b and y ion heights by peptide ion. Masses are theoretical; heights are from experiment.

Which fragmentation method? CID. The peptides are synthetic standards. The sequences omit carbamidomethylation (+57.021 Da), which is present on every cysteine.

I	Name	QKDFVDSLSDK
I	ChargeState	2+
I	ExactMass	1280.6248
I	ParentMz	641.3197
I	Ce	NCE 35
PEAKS
(257.16 | 30) b2+
(262.14 | 42) y2+
(275.15 | 23) y5++
(309.67 | 5) b5++
(349.17 | 171) y3+
(367.18 | 25) b6++
(372.19 | 80) b3+
(382.20 | 8) y7++
(410.70 | 4) b7++
(455.73 | 12) y8++
(462.26 | 84) y4+
(467.24 | 47) b8++
(513.24 | 109) y9++
(519.26 | 27) b4+
(549.29 | 1000) y5+
(568.27 | 102) b10++
(577.29 | 212) y10++
(618.32 | 80) b5+
(664.31 | 582) y6+
(733.35 | 198) b6+
(763.38 | 344) y7+
(820.38 | 65) b7+
(910.45 | 365) y8+
(933.47 | 65) b8+
(1020.50 | 41) b9+
(1025.48 | 842) y9+
(1135.53 | 886) b10+
(1153.57 | 219) y10+
END

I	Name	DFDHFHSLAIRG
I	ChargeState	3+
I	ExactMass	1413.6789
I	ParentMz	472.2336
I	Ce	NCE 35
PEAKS
(173.12 | 72) y3++
(232.14 | 16) y2+
(258.10 | 9) b4++
(263.10 | 137) b2+
(265.18 | 11) y5++
(308.69 | 34) y6++
(345.22 | 112) y3+
(377.22 | 58) y7++
(378.13 | 138) b3+
(400.16 | 464) b6++
(416.26 | 648) y4+
(443.68 | 528) b7++
(450.76 | 174) y8++
(500.22 | 124) b8++
(515.19 | 104) b4+
(519.29 | 326) y9++
(529.35 | 298) y5+
(535.74 | 81) b9++
(576.80 | 1000) y10++
(592.28 | 15) b10++
(616.38 | 434) y6+
(650.33 | 26) y11++
(662.26 | 37) b5+
(670.33 | 24) b11++
(753.44 | 55) y7+
(799.32 | 93) b6+
(886.35 | 17) b7+
(900.51 | 26) y8+
(999.43 | 1) b8+
(1070.47 | 1) b9+
(1183.55 | 1) b10+
END

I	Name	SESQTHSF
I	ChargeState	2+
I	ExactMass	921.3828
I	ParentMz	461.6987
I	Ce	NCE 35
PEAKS
(166.09 | 34) y1+
(217.08 | 493) b2+
(246.12 | 1) y4++
(253.12 | 60) y2+
(304.11 | 47) b3+
(310.15 | 1) y5++
(335.64 | 14) b6++
(353.66 | 74) y6++
(379.16 | 41) b7++
(390.18 | 52) y3+
(418.18 | 27) y7++
(432.17 | 44) b4+
(491.22 | 150) y4+
(533.22 | 22) b5+
(619.28 | 70) y5+
(670.28 | 64) b6+
(706.32 | 1000) y6+
(757.31 | 56) b7+
(835.36 | 1) y7+
END

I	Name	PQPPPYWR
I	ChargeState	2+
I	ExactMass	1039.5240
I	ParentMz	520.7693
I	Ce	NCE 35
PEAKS
(175.12 | 2) y1+
(226.12 | 351) b2+
(311.16 | 1) y4++
(323.17 | 3) b3+
(359.69 | 7) y5++
(361.20 | 1) y2+
(408.21 | 320) y6++
(420.22 | 2) b4+
(472.24 | 2) y7++
(621.31 | 8) y4+
(680.34 | 1) b6+
(718.37 | 28) y5+
(815.42 | 1000) y6+
(866.42 | 1) b7+
(943.48 | 2) y7+
END

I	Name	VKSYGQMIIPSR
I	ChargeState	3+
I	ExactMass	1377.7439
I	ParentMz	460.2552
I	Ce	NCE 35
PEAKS
(158.10 | 8) b3++
(175.12 | 14) y1+
(180.11 | 52) y3++
(228.17 | 56) b2+
(236.65 | 106) y4++
(262.15 | 25) y2+
(268.15 | 1) b5++
(293.19 | 30) y5++
(315.20 | 5) b3+
(332.18 | 59) b6++
(359.20 | 1000) y3+
(397.70 | 129) b7++
(422.74 | 19) y7++
(451.25 | 167) y8++
(454.24 | 132) b8++
(472.29 | 633) y4+
(478.27 | 12) b4+
(510.78 | 394) b9++
(532.78 | 10) y9++
(535.29 | 19) b5+
(559.31 | 10) b10++
(576.30 | 82) y10++
(585.37 | 223) y5+
(602.82 | 7) b11++
(640.34 | 31) y11++
(663.35 | 91) b6+
(716.41 | 57) y6+
(794.39 | 104) b7+
(907.47 | 88) b8+
(1020.55 | 23) b9+
END

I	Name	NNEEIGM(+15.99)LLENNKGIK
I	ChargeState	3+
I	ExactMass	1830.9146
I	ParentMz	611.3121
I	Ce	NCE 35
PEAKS
(229.09 | 80) b2+
(260.20 | 5) y2+
(280.18 | 1) y5++
(317.22 | 9) y3+
(337.20 | 9) y6++
(358.14 | 76) b3+
(401.72 | 47) y7++
(445.31 | 5) y4+
(458.27 | 23) y8++
(487.18 | 46) b4+
(514.81 | 35) y9++
(559.36 | 8) y5+
(588.33 | 73) y10++
(600.26 | 458) b5+
(616.84 | 106) y11++
(673.38 | 473) y12++
(673.40 | 473) y6+
(737.90 | 740) y13++
(786.87 | 43) b14++
(802.42 | 1000) y14++
(802.44 | 1000) y7+
(804.32 | 22) b7+
(843.41 | 9) b15++
(859.44 | 80) y15++
(915.53 | 19) y8+
(917.40 | 4) b8+
(1028.61 | 8) y9+
(1030.49 | 2) b9+
(1159.53 | 1) b10+
(1273.57 | 1) b11+
END

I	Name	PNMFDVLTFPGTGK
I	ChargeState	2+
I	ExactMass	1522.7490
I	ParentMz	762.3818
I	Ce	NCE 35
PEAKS
(212.10 | 3) b2+
(305.18 | 30) y3+
(343.14 | 209) b3+
(354.19 | 1) y7++
(362.20 | 53) y4+
(459.26 | 1000) y5+
(460.27 | 147) y9++
(490.21 | 153) b4+
(591.31 | 9) y11++
(605.24 | 512) b5+
(606.32 | 801) y6+
(656.83 | 6) y12++
(704.31 | 297) b6+
(707.37 | 911) y7+
(817.39 | 301) b7+
(820.46 | 892) y8+
(918.44 | 269) b8+
(919.52 | 606) y9+
(1034.55 | 519) y10+
(1065.51 | 270) b9+
(1162.56 | 18) b10+
(1181.62 | 426) y11+
(1219.58 | 12) b11+
(1312.66 | 289) y12+
(1320.63 | 42) b12+
(1377.65 | 18) b13+
(1426.70 | 43) y13+
END

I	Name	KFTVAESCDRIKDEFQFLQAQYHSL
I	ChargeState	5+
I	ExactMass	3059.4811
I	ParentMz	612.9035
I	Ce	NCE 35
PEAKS
(189.11 | 1) b3++
(219.13 | 7) y2+
(238.65 | 1) b4++
(260.13 | 14) y4++
(274.17 | 6) b5++
(276.17 | 14) b2+
(324.16 | 60) y5++
(338.69 | 21) b6++
(356.19 | 48) y3+
(377.22 | 5) b3+
(382.20 | 9) b7++
(423.71 | 72) y7++
(436.55 | 4) b11+++
(462.22 | 11) b8++
(476.29 | 23) b4+
(479.25 | 8) b12+++
(480.25 | 50) y8++
(517.59 | 17) b13+++
(519.26 | 484) y4+
(519.73 | 484) b9++
(547.32 | 43) b5+
(553.79 | 14) y9++
(560.61 | 25) b14+++
(585.29 | 40) y14+++
(597.78 | 44) b10++
(617.81 | 4) y10++
(622.98 | 6) y15+++
(647.31 | 632) y5+
(654.32 | 203) b11++
(675.02 | 11) y16+++
(676.37 | 24) b6+
(691.35 | 11) y11++
(718.35 | 1000) y6+
(718.37 | 1000) b12++
(755.87 | 24) y12++
(763.40 | 37) b7+
(766.70 | 62) y18+++
(775.89 | 166) b13++
(781.72 | 40) b19+++
(795.71 | 41) y19+++
(813.38 | 27) y13++
(838.73 | 15) y20+++
(840.41 | 18) b14++
(846.41 | 503) y7+
(848.08 | 219) b21+++
(862.41 | 21) y21+++
(877.43 | 4) y14++
(895.43 | 3) y22+++
(902.44 | 2) b22+++
(913.94 | 24) b15++
(923.43 | 3) b8+
(933.97 | 2) y15++
(948.13 | 3) b23+++
(959.49 | 23) y8+
(977.14 | 1) b24+++
(977.97 | 19) b16++
(978.14 | 19) y24+++
(1012.02 | 3) y16++
(1038.46 | 7) b9+
(1051.50 | 12) b17++
(1069.54 | 3) y17++
(1106.56 | 10) y9+
(1108.05 | 20) b18++
(1149.55 | 1) y18++
(1194.56 | 1) b10+
(1207.59 | 1) b20++
(1234.62 | 1) y10+
(1307.64 | 1) b11+
(1342.64 | 1) y22++
(1381.69 | 1) y11+
END

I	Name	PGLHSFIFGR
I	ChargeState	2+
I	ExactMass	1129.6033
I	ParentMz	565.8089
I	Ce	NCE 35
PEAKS
(175.12 | 32) y1+
(232.14 | 51) y2+
(268.17 | 80) b3+
(320.17 | 15) b6++
(320.18 | 15) y5++
(376.71 | 28) b7++
(379.21 | 211) y3+
(405.22 | 274) b4+
(432.23 | 402) y7++
(450.24 | 14) b8++
(478.75 | 50) b9++
(488.77 | 206) y8++
(492.26 | 338) b5+
(492.29 | 338) y4+
(517.28 | 535) y9++
(639.32 | 451) b6+
(639.36 | 451) y5+
(726.39 | 1000) y6+
(752.41 | 119) b7+
(863.45 | 411) y7+
(899.48 | 90) b8+
(956.50 | 132) b9+
(976.54 | 57) y8+
(1033.56 | 56) y9+
END

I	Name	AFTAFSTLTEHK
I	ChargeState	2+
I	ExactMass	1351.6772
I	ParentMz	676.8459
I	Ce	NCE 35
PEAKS
(219.11 | 57) b2+
(284.17 | 92) y2+
(320.16 | 150) b3+
(364.70 | 5) y6++
(391.20 | 86) b4+
(408.22 | 9) y7++
(413.21 | 58) y3+
(481.75 | 138) y8++
(514.26 | 330) y4+
(517.27 | 151) y9++
(538.27 | 84) b5+
(567.79 | 866) y10++
(603.79 | 23) b11++
(625.30 | 38) b6+
(627.35 | 169) y5+
(641.33 | 142) y11++
(726.35 | 16) b7+
(728.39 | 318) y6+
(815.43 | 1000) y7+
(839.43 | 34) b8+
(940.48 | 28) b9+
(962.49 | 920) y8+
(1033.53 | 390) y9+
(1069.52 | 14) b10+
(1134.58 | 323) y10+
(1206.58 | 121) b11+
(1281.65 | 2) y11+
END

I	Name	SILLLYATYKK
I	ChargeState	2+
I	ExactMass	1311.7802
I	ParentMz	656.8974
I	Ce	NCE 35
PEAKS
(201.12 | 116) b2+
(275.21 | 29) y2+
(314.21 | 386) b3+
(387.21 | 9) y6++
(427.29 | 211) b4+
(438.27 | 89) y3+
(443.76 | 45) y7++
(500.30 | 104) y8++
(539.32 | 189) y4+
(540.38 | 124) b5+
(556.84 | 835) y9++
(610.36 | 301) y5+
(613.38 | 65) y10++
(703.44 | 26) b6+
(773.42 | 1000) y6+
(774.48 | 397) b7+
(875.52 | 26) b8+
(886.50 | 883) y7+
(999.59 | 493) y8+
(1038.59 | 20) b9+
(1112.67 | 323) y9+
(1166.68 | 8) b10+
END

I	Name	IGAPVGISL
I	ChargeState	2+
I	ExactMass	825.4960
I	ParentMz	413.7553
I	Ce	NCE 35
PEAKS
(132.10 | 42) y1+
(171.11 | 16) b2+
(219.13 | 612) y2+
(242.15 | 65) b3+
(332.22 | 33) y3+
(339.20 | 36) b4+
(389.24 | 157) y4+
(438.27 | 191) b5+
(488.31 | 25) y5+
(495.29 | 39) b6+
(585.36 | 87) y6+
(608.38 | 1000) b7+
(656.40 | 5) y7+
(695.41 | 81) b8+
(713.42 | 16) y8+
END